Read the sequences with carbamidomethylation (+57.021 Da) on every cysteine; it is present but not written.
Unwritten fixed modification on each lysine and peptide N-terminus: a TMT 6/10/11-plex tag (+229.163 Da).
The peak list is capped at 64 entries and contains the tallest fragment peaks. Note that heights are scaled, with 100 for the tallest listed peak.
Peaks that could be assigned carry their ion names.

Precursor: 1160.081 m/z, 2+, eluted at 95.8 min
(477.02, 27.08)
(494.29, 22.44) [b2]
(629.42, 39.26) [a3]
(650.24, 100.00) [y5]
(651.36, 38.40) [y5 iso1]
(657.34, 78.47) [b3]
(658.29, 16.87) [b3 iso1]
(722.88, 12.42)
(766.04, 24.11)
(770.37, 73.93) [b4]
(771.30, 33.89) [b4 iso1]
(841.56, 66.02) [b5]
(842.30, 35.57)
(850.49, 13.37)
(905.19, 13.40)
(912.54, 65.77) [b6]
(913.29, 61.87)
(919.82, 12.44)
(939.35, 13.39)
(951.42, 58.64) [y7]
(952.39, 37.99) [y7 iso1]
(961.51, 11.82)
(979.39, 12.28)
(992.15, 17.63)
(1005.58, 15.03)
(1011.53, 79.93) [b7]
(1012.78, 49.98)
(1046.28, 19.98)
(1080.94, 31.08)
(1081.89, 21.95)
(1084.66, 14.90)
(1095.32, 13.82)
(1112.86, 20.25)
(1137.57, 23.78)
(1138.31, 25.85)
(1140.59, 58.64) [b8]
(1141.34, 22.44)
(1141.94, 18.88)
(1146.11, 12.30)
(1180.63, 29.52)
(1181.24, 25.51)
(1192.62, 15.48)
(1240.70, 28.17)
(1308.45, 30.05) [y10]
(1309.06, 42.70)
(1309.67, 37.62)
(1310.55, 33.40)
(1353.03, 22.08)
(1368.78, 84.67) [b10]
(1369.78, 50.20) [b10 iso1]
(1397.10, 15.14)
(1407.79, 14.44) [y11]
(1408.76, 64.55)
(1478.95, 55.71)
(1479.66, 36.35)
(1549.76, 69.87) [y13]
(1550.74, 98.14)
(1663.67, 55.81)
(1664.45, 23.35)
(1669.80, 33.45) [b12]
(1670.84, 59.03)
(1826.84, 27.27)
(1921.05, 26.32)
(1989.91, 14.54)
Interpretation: TYYIAAVEVEWDYSPQR [firm]
Modifications: only the fixed ones
Chemical formula: C105[13C]4H156N23[15N]O32
Calculated monoisotopic mass: 2318.1422 Da
Backbone bonds with an ion: 9 of 16
Protein: Ceruloplasmin (CP, P00450)
Taxon: Homo sapiens
Neutral mass: 2318.147 Da

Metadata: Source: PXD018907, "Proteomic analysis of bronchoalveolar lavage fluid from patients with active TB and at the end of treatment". The sample under study is from Homo sapiens. Conditions of this sample: material: bronchoalveolar lavage fluid supernatant; mixed groups: active TB pretreatment and end of treatment in one TMT set; extract: albumin and IgG depleted, C18 StageTip fractionated peptides; fraction: fraction 10. Digestion was done with trypsin. MS2 spectra: CID, acquired on Orbitrap Fusion Lumos. Low-resolution MS/MS; allow 0.5 m/z on fragment masses.